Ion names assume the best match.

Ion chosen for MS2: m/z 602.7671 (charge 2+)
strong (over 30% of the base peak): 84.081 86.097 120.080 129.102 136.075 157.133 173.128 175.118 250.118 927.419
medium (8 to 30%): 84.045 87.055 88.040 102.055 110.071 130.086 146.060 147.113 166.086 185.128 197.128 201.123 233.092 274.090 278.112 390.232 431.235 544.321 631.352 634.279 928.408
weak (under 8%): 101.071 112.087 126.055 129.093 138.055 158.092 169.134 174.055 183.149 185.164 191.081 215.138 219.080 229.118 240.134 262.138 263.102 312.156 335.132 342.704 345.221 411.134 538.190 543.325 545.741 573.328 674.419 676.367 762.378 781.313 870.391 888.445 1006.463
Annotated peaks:
y1+ +K 147.113
y2+ +D 262.138
y3+ +K 390.232
y6+ +FW[+31.9898]D 870.391
y7+ +G 927.419
y8++ +Y 545.741
b2+ +NY 278.112
b3+ +G 335.132
y1-H2O+ 129.102
y1-NH3+ 130.086
a1+ 87.055
a2+ 250.118
internal GFW[+31.9898]D 538.190
K-NH3 immonium 84.081
D immonium 88.040
F immonium 120.080
Y immonium 136.075
Top candidate: NYGFW[+31.9898]DKDK
Chance of being right: 85%
Could also be: something else (confidence 15%)
Mods: dioxidation on W5; Formula: C55H73N13O18; Calculated monoisotopic mass: 1203.5197 Da; Matched intensity: 44%; Bonds covered: 6 of 8; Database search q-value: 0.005; Protein: Hyaluronan and proteoglycan link protein 1 (HAPLN1, P10915); Residues: 237-245; Order taken from the database: F4-D6

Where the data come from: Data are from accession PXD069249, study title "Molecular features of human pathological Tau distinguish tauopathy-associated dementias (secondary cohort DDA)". Sample organism: Homo sapiens. Experimental condition: material: brain tissue, Brodmann area 39; extract: sarkosyl-insoluble fraction; clinical group: corticobasal degeneration. Cleaved with trypsin. Spectra were acquired by HCD fragmentation; the instrument was Q Exactive HF.